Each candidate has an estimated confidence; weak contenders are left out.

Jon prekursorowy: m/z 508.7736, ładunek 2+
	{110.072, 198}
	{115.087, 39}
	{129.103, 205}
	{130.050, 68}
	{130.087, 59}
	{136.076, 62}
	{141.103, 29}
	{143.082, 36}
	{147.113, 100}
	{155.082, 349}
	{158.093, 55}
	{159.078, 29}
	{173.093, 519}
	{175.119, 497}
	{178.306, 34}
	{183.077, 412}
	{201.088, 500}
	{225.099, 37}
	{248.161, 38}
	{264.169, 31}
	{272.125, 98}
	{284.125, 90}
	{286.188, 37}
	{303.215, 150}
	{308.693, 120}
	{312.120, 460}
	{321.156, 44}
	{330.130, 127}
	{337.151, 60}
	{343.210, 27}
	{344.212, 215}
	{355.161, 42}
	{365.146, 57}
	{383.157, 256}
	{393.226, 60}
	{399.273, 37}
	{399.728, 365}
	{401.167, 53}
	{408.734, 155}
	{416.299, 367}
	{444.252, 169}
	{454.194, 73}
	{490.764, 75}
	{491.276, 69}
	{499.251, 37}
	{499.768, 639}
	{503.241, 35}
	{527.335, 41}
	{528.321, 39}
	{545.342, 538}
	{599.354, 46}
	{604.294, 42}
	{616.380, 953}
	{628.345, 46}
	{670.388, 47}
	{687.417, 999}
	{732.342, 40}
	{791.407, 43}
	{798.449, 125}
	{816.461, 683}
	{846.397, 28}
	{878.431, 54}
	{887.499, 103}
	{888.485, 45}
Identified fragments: y1 +R at 175.119; y2 +K at 303.215; y3 +L at 416.299; y4 +E at 545.342; y5 +A at 616.380; y5++ at 308.693; y6 +A at 687.417; y6++ at 344.212; y7 +E at 816.461; y7++ at 408.734; y8 +A at 887.499; y8++ at 444.252; b2 +EA at 201.088; b3 +E at 330.130; b4 +A at 401.167; y1-NH3 at 158.093; y2-NH3 at 286.188; y3-NH3 at 399.273; y4-H2O at 527.335; y4-NH3 at 528.321; y4-H2O++ at 264.169; y5-NH3 at 599.354; y6-NH3 at 670.388; y7-H2O at 798.449; y7-H2O++ at 399.728; b2-H2O at 183.077; b3-H2O at 312.120; b4-H2O at 383.157; b5-H2O at 454.194; a2 at 173.093; prec-H2O++ at 499.768; internal AA-CO at 115.087; internal AA at 143.082; internal AEA at 272.125
Match: EAEAAELKR
Confidence in the match: 99%
Runners-up: none
Molecular formula: C42H73N13O16 | Monoisotopic mass: 1015.5298 Da | Error: +2.8 ppm | Bonds covered: 8 of 8 | Precursor neutral mass: 1015.533 Da | Stretches of unproven order: none

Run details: Peptides were produced with trypsin as the protease. Precursors were fragmented using HCD; instrument: Orbitrap Fusion Lumos.